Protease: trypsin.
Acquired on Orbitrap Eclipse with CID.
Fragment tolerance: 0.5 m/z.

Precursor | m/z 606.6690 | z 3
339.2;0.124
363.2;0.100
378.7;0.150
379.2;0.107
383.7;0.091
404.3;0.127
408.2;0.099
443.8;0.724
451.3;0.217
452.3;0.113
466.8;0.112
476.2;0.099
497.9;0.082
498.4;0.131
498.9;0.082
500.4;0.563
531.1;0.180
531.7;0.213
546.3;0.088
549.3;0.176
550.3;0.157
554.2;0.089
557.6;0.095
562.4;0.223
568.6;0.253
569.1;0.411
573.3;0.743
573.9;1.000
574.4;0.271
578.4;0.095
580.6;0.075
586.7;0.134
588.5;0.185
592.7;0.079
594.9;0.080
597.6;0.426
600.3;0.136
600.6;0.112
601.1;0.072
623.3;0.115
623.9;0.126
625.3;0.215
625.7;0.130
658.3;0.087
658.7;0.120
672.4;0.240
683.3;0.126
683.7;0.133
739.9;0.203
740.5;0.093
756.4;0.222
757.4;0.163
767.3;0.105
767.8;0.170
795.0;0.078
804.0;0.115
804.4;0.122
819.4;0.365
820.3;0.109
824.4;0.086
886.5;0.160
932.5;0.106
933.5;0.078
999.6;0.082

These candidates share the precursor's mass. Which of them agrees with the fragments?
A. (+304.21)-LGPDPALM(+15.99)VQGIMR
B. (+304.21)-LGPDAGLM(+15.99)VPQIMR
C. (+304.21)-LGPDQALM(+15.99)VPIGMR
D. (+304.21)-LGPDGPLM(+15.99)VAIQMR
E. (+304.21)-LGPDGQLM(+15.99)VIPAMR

Option C, (+304.21)-LGPDQALM(+15.99)VPIGMR.

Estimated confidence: near certain
Marked peaks: [(363.2, "y3"), (476.2, "y4"), (573.3, "y5"), (819.4, "y7"), (932.5, "y8"), (466.8, "y8^2"), (886.5, "b6"), (443.8, "b6^2"), (999.6, "b7"), (500.4, "b7^2"), (573.9, "b8^2"), (623.3, "b9^2"), (672.4, "y6 or y12^2"), (820.3, "y7 iso1"), (933.5, "y8 iso1")]